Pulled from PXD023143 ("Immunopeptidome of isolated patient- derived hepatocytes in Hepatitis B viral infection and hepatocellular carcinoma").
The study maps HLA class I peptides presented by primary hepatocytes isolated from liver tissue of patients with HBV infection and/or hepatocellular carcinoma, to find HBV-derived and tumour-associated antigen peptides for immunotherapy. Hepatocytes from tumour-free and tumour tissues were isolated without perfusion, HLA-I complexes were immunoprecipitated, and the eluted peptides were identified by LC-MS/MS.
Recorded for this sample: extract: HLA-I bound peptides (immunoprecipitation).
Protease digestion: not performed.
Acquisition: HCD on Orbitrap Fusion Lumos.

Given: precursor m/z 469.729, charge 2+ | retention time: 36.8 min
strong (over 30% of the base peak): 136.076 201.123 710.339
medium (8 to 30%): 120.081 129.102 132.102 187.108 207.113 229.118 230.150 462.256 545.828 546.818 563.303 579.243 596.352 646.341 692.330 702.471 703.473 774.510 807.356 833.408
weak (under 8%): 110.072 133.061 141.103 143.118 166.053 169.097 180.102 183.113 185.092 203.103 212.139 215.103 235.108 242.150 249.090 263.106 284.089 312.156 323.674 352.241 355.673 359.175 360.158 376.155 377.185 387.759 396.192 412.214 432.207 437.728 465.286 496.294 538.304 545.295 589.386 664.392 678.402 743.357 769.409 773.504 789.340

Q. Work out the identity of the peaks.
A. y1 +I at 132.10, y4 +KSD at 462.26, y5 +T at 563.30, y6 +M(+15.99) at 710.34, y6++ at 355.67, y7++ +L at 412.21, b2 +DL at 229.12, b3 +M(+15.99) at 376.16, b6 +TKS at 692.33, b7 +D at 807.36, y5-H2O at 545.30, y6-CH4SO at 646.34, y6-CH4SO++ at 323.67, b3-CH4SO at 312.16, b7-CH4SO at 743.36, b7-H2O at 789.34, a2 at 201.12, parent-CH4SO++ at 437.73, int. M(+15.99)TK-H2O at 359.18, int. M(+15.99)TK at 377.19, int. TKSD at 432.21

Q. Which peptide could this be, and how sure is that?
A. DLM(+15.99)TKSDI
Confidence: 99%

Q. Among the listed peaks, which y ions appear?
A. y1, y4, y5, y6 and y7.

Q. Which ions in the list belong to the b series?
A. b2, b3, b6 and b7.